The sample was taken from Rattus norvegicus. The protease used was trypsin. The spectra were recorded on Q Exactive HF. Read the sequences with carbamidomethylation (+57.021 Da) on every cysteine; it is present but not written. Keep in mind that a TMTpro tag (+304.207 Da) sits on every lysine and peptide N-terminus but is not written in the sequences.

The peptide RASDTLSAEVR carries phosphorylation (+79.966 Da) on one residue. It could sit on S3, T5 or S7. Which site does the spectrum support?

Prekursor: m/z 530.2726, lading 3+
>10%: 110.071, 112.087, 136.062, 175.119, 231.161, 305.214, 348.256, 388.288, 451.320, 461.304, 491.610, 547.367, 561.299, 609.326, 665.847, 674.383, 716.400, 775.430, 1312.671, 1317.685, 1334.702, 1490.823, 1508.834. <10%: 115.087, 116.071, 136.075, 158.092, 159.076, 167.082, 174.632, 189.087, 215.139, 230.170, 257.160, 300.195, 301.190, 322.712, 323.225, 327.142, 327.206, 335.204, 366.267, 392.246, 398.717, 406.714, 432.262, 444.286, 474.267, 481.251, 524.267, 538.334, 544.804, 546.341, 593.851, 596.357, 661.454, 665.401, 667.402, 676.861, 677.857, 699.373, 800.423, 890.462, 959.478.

Localization to S3 is in line with y7 at 775.430 and y8 at 890.462; localization to T5 is not. Ion evidence (y5 at 561.299, y6 at 674.383 and y7 at 775.430) fits S3, not S7. The modified site is S3, giving RAS(ph)DTLSAEVR.

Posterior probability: 0.99
Peak assignments:
ion	m/z
y1	175.12
y4	474.27
y5	561.30
y6	674.38
y7	775.43
y8	890.46
b1²⁺	231.16
y1-NH3	158.09
y2-NH3	257.16
y9-H3PO4	959.48
b3-H3PO4²⁺	301.19
b4-H3PO4	716.40
b8-H3PO4²⁺	544.80
b9-H3PO4²⁺	609.33
precursor-H2O³⁺	524.27
R-NH3 immonium	112.09
tag ion	305.21